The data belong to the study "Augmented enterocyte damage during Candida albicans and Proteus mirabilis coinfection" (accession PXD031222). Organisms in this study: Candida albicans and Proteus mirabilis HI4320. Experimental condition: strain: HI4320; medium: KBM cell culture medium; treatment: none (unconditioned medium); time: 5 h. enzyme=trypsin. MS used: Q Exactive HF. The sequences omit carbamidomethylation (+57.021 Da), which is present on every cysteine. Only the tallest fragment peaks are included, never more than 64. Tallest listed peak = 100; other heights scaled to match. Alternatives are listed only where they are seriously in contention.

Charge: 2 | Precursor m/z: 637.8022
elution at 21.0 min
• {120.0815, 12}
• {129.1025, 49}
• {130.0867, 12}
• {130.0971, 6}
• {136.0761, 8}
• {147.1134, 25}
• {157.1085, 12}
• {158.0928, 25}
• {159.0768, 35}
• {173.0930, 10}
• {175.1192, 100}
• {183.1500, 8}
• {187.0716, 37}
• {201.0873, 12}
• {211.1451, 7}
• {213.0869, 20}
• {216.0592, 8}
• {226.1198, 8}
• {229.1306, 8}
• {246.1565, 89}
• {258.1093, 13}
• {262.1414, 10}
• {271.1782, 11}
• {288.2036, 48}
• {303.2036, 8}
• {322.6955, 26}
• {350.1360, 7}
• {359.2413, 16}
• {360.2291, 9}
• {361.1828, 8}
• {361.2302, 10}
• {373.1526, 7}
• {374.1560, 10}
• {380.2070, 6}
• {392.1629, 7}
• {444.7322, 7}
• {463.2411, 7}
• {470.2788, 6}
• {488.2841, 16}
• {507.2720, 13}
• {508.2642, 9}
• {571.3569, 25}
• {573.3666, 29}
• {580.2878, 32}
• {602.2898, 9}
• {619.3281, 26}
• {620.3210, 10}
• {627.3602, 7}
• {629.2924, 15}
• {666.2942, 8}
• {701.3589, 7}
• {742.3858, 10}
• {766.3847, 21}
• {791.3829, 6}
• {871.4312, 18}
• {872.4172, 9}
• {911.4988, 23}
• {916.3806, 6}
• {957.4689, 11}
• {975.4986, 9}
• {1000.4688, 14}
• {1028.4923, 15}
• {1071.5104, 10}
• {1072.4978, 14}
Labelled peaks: y1 +R (175.1192), y2 +L (288.2036), y3 +A (359.2413), y4 +E (488.2841), y5++ +R (322.6955), y6++ +D (380.2070), y7++ +E (444.7322), y10++ +AAE (580.2878), b2 +N[+0.9840]A (187.0716), b3 +A (258.1093), y1-H2O (157.1085), y1-NH3 (158.0928), y2-NH3 (271.1782), y5-NH3 (627.3602), y6-NH3 (742.3858), y7-NH3 (871.4312), y8-NH3 (1000.4688), y9-NH3 (1071.5104), a2 (159.0768), precursor-NH3++ (629.2924), int(AE-CO) (173.0930), int(AE) (201.0873)
Shortlist: {"N[+0.9840]AAEEDREALR": "firm"}
Mods: deamidation on N1; Monoisotopic mass: 1273.5899 Da; Cleavages seen: 10 of 10; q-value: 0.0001; Taxon: Proteus mirabilis; Precursor neutral mass: 1273.590 Da; Residues whose order the peaks leave open: none